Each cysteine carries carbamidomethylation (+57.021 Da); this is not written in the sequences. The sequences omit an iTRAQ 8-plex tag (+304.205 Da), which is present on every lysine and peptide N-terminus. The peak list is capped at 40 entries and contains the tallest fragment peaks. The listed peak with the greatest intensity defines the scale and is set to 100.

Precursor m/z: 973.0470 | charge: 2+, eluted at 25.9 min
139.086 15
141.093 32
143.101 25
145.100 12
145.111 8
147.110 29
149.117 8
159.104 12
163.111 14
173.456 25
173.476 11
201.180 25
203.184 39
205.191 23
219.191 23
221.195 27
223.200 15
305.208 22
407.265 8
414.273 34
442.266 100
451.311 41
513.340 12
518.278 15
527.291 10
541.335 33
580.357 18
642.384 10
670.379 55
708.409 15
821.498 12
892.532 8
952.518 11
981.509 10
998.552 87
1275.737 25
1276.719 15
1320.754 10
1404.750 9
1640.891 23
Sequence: HVEPANTAIQEK
How sure: 0.99
Modifications: only the fixed ones
Molecular formula: C71[13C]14H141N23[15N]2O26
Calculated mass: 1944.0890 Da
Backbone bonds with an ion: 9 of 11
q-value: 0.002
Measured neutral mass: 1944.079 Da
Stretches of unproven order: P4-N6
Peak annotations:
  442.266 b1
  670.379 b3
  451.311 y1
  414.273 a1
  541.335 b2
  1275.737 y9
  305.208 cleaved tag
  580.357 y2
  708.409 y3
  518.278 b7-H2O 2+
  821.498 y4
  513.340 a2
  952.518 b6
  527.291 b7 2+
  642.384 a3
  1404.750 y10
  892.532 y5

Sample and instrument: The material is from Sus scrofa domesticus. Enzyme: trypsin. The peptide ions were fragmented by HCD; the mass spectrometer was Orbitrap Fusion.